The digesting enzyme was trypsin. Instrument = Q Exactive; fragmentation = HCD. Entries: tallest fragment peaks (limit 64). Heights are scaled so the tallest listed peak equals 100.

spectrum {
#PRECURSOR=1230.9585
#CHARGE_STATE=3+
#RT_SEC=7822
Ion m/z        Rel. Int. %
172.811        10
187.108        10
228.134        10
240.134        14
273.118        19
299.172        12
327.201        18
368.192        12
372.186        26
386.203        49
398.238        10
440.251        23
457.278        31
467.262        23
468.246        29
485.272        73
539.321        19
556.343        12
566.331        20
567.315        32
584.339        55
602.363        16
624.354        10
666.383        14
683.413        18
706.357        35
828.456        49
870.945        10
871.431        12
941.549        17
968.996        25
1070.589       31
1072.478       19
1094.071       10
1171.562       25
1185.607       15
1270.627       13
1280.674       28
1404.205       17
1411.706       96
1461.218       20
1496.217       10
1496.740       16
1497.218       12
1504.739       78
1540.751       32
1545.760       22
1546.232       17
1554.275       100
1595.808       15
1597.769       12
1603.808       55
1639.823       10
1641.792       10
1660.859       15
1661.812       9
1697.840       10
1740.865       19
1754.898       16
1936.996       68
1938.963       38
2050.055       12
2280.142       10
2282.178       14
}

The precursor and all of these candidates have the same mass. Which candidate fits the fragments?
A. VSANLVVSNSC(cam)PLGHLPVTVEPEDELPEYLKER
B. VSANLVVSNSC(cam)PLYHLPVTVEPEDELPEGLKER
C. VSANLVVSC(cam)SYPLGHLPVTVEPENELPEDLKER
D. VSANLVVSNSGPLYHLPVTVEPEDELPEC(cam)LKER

B, VSANLVVSNSC(cam)PLYHLPVTVEPEDELPEGLKER. For the b and y ions, the match counts are 11 for A, 29 for B, 11 for C and 10 for D.

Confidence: 0.99
Ions assigned: y27++ at 1554.275, y12 at 1411.706, b14 at 1504.739, b5 at 485.272, y17 at 1936.996, b6 at 584.339, y28++ at 1603.808, int. SANL at 386.203, y7 at 828.456, y12++ at 706.357, b6-NH3 at 567.315, y13 at 1540.751, a5 at 457.278, y9 at 1070.589, b5-NH3 at 468.246, y22++ at 1280.674, b4 at 372.186, y17++ at 968.996, b5-H2O at 467.262, y27-NH3++ at 1545.760, y25++ at 1461.218, b6-H2O at 566.331, int. SAN at 273.118, y15 at 1740.865, b7 at 683.413, int. NLV at 327.201, y8 at 941.549, y24++ at 1404.205, y5 at 602.363, b16 at 1754.898, y10 at 1185.607, b3-H2O at 240.134, b7-NH3 at 666.383, int. ANL at 299.172, y18 at 2050.055, a6 at 556.343, int. PLYHL at 624.354, b2 at 187.108, y26-NH3++ at 1496.217, int. ANLV at 398.238, int. NL at 228.134, b15 at 1641.792, y15++ at 870.945, y19++ at 1094.071, b21 at 2280.142, y14 at 1639.823